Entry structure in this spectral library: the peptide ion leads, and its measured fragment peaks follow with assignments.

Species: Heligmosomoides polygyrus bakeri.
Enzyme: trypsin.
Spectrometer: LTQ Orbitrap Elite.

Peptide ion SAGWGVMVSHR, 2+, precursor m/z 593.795
(110.071, 2) [immonium H]
(120.080, 2)
(131.081, 17) [a2]
(136.075, 2)
(147.112, 1)
(159.087, 57)
(171.086, 1)
(175.118, 11) [y1]
(187.089, 3)
(216.107, 28)
(244.110, 20) [int GW]
(251.071, 2)
(255.132, 2)
(301.131, 8) [int GWG]
(312.175, 6) [y2]
(343.176, 2) [int WGV]
(347.173, 1)
(372.191, 4)
(374.182, 21) [a4]
(393.208, 7) [y7++]
(399.210, 22) [y3]
(402.177, 7) [b4]
(424.162, 2)
(431.120, 8)
(441.186, 4) [b5-H2O]
(459.199, 9) [b5]
(477.735, 12) [y8-NH3++]
(486.248, 13) [y8++]
(498.279, 17) [y4]
(505.752, 2) [y9-H2O++]
(514.759, 22) [y9++]
(520.260, 4)
(530.275, 5) [a6]
(540.255, 2) [b6-H2O]
(550.279, 7) [y10++]
(552.718, 2)
(558.268, 4) [b6]
(567.266, 3)
(584.238, 8)
(612.297, 2) [y5-NH3]
(629.319, 54) [y5]
(689.313, 1) [b7]
(728.388, 19) [y6]
(754.350, 5)
(768.387, 4) [y7-NH3]
(785.409, 100) [y7]
(971.488, 8) [y8]
(1028.505, 21) [y9]
How sure: very high, 99%

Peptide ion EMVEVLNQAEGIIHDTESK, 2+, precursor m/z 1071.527
(105.451, 2)
(110.020, 4)
(117.215, 2)
(120.080, 5)
(130.068, 6)
(134.044, 4)
(136.075, 3)
(147.112, 5) [y1]
(156.076, 4)
(168.188, 2)
(175.118, 3)
(185.091, 3)
(201.124, 3)
(206.189, 2)
(217.133, 21)
(227.085, 4)
(229.117, 11)
(234.142, 14) [y2]
(240.097, 6) [int AEG-H2O]
(242.113, 3)
(245.124, 25)
(258.108, 10) [int AEG]
(261.095, 23) [b2]
(263.106, 11)
(279.065, 13)
(307.060, 62)
(311.173, 3)
(314.153, 5)
(316.148, 3)
(328.187, 9) [int VEV]
(342.156, 14)
(346.175, 6)
(360.159, 18) [b3]
(369.141, 6)
(374.169, 88)
(391.164, 23)
(404.115, 29)
(412.101, 19)
(414.240, 12)
(459.225, 4) [int MVEV]
(464.237, 11) [y4]
(466.282, 5)
(471.191, 15) [b4-H2O]
(483.217, 13)
(489.202, 38) [b4]
(502.228, 66)
(520.187, 7)
(523.185, 18)
(551.183, 29)
(560.275, 8) [a5]
(570.262, 7) [b5-H2O]
(579.266, 14) [y5]
(588.271, 29) [b5]
(602.286, 6)
(631.273, 37)
(652.225, 13)
(660.314, 15)
(680.228, 45)
(697.269, 10)
(701.353, 11) [b6]
(716.324, 31) [y6]
(747.286, 26)
(764.310, 100)
(777.894, 10) [y14++]
(795.394, 17)
(808.282, 22)
(827.429, 10) [y15++]
(829.414, 25) [y7]
(852.427, 14)
(937.328, 16)
(942.476, 10) [y8]
(949.884, 12)
(996.472, 9) [b9-H2O]
(999.511, 26) [y9]
(1050.530, 13)
(1062.521, 54) [prec-H2O++]
(1107.536, 14)
(1110.518, 5)
(1128.553, 22) [y10]
(1199.588, 37) [y11]
(1272.573, 9)
(1319.618, 32)
(1327.654, 17) [y12]
(1423.683, 6) [y13-H2O]
(1436.623, 14)
(1441.693, 50) [y13]
(1554.774, 40) [y14]
(1653.844, 12) [y15]
(1657.622, 8)
How sure: very high, 99%

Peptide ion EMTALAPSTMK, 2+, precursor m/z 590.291
(102.054, 5) [a1]
(104.052, 3) [immonium M]
(110.071, 1)
(120.078, 2)
(130.084, 3)
(136.075, 1)
(145.097, 13)
(147.111, 10) [y1]
(155.090, 3)
(157.132, 24)
(160.073, 1)
(167.081, 19)
(169.114, 2)
(173.096, 19)
(183.119, 1)
(185.106, 59)
(195.084, 2)
(197.125, 2)
(201.105, 5)
(205.101, 2)
(213.121, 2)
(215.090, 9)
(231.111, 1)
(233.095, 80) [a2]
(243.084, 13)
(251.105, 4)
(256.154, 2)
(261.090, 29) [b2]
(268.144, 7)
(278.154, 7) [y2]
(282.147, 4) [y5++]
(284.177, 2)
(286.161, 15)
(298.122, 4)
(304.138, 3)
(314.137, 4)
(316.133, 6)
(326.117, 25)
(339.178, 4)
(341.186, 1)
(344.128, 48) [b3-H2O]
(357.200, 6)
(362.138, 11) [b3]
(369.159, 20)
(374.199, 2)
(379.200, 8) [y3]
(387.170, 9)
(389.185, 3)
(397.156, 31)
(412.227, 2)
(415.168, 45) [b4-H2O]
(433.176, 6) [b4]
(435.193, 2)
(448.224, 1) [y4-H2O]
(451.244, 4) [y9-H2O++]
(460.243, 2)
(466.234, 5) [y4]
(470.229, 3)
(486.229, 1)
(488.215, 3)
(500.255, 2)
(510.240, 3)
(516.766, 4) [y10-H2O++]
(518.265, 2)
(528.251, 9) [b5-H2O]
(545.276, 6) [y5-H2O]
(563.286, 100) [y5]
(574.278, 6)
(581.284, 3) [prec-H2O++]
(592.289, 61)
(599.288, 3) [b6-H2O]
(616.313, 6) [y6-H2O]
(627.816, 4)
(634.324, 88) [y6]
(683.334, 4)
(691.844, 3)
(729.400, 1) [y7-H2O]
(742.368, 10)
(747.408, 59) [y7]
(791.903, 6)
(806.390, 2)
(818.446, 36) [y8]
(901.483, 2) [y9-H2O]
(905.454, 1)
(919.493, 50) [y9]
(933.494, 2)
(1004.525, 3)
(1167.591, 2)
How sure: very high, 99%

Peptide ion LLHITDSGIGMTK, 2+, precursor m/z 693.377
(104.052, 2) [immonium M]
(110.070, 22) [immonium H]
(130.085, 2) [y1-NH3]
(136.075, 2)
(138.066, 2)
(147.112, 6) [y1]
(166.061, 1)
(185.131, 1)
(199.179, 9) [a2]
(203.101, 2)
(223.155, 14)
(227.175, 3) [b2]
(234.123, 1)
(248.160, 12) [y2]
(251.146, 22)
(279.145, 2)
(320.243, 1)
(346.223, 4) [b3-H2O]
(352.198, 1) [int HIT]
(364.234, 62) [b3]
(379.201, 3) [y3]
(436.223, 9) [y4]
(449.319, 3)
(467.227, 3) [int HITD]
(477.319, 9) [b4]
(549.307, 1) [y5]
(571.289, 7) [y11-H2O++]
(580.292, 100) [y11++]
(606.330, 2) [y6]
(636.835, 12) [y12++]
(641.828, 2)
(662.283, 1)
(675.858, 5)
(684.371, 4) [prec-H2O++]
(724.364, 1)
(781.386, 1)
(808.386, 6) [y8]
(837.447, 3) [b8]
(891.424, 2) [y9-H2O]
(909.435, 39) [y9]
(950.532, 2) [b9]
(1004.512, 2) [y10-H2O]
(1007.553, 4) [b10]
(1022.519, 28) [y10]
(1138.595, 2) [b11]
(1159.577, 7) [y11]
How sure: very high, 99%

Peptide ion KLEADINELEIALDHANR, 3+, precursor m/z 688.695
(102.054, 23) [immonium E]
(110.071, 7) [immonium H]
(120.080, 15)
(129.102, 71)
(136.075, 5)
(147.113, 4)
(157.121, 7)
(160.043, 28)
(173.126, 30)
(175.118, 9) [y1]
(177.102, 3)
(185.120, 10)
(197.156, 10)
(201.118, 14)
(215.138, 10) [int LE-CO]
(217.079, 5)
(225.144, 9)
(229.106, 6)
(243.135, 23) [int LE]
(249.133, 17) [y4++]
(258.145, 5)
(263.140, 20)
(283.145, 3)
(289.159, 11) [y2]
(292.116, 3)
(298.182, 9)
(306.646, 13) [y5++]
(314.171, 4) [int LEA]
(316.109, 5)
(335.119, 4)
(352.202, 7)
(360.200, 21) [y3]
(363.189, 22) [y6++]
(371.226, 12) [b3]
(390.199, 3)
(392.715, 7) [b7++]
(398.710, 39) [y7++]
(427.250, 7)
(429.198, 8) [int LEAD]
(442.263, 6) [b4]
(444.194, 3)
(448.723, 9) [b8-NH3++]
(455.250, 36) [y8++]
(457.236, 33) [b8++]
(486.220, 5) [int NELE]
(497.260, 53) [y4]
(499.783, 4)
(510.766, 6) [y9-H2O++]
(513.780, 15) [b9++]
(519.772, 13) [y9++]
(539.280, 4) [b5-H2O]
(543.240, 5)
(557.296, 15) [b5]
(566.807, 3)
(569.788, 7) [b10-NH3++]
(576.312, 11) [y10++]
(578.301, 24) [b10++]
(612.286, 58) [y5]
(634.846, 7) [b11++]
(670.378, 18) [b6]
(675.334, 6)
(677.024, 6)
(683.019, 57) [prec-NH3+++]
(697.856, 14) [y12++]
(725.371, 64) [y6]
(749.699, 4)
(754.401, 13) [y13++]
(767.379, 5)
(776.381, 6)
(779.382, 4) [y7-NH3]
(784.421, 22) [b7]
(796.409, 100) [y7]
(811.913, 14) [y14++]
(839.423, 3)
(847.431, 23) [y15++]
(852.942, 5) [b15++]
(854.921, 17)
(866.919, 7)
(888.455, 4)
(896.441, 9) [b8-NH3]
(902.945, 11) [y16-H2O++]
(909.493, 53) [y8]
(911.952, 44) [y16++]
(913.465, 64) [b8]
(953.459, 6)
(959.483, 5) [y17-H2O++]
(962.466, 8)
(968.495, 29) [y17++]
(1009.511, 4)
(1020.523, 6) [y9-H2O]
(1026.550, 20) [b9]
(1038.535, 47) [y9]
(1138.569, 5) [b10-NH3]
(1151.621, 13) [y10]
(1155.591, 59) [b10]
(1268.680, 7) [b11]
(1280.666, 5) [y11]
(1294.602, 3)
(1339.718, 7) [b12]
(1394.705, 8) [y12]
How sure: very high, 99%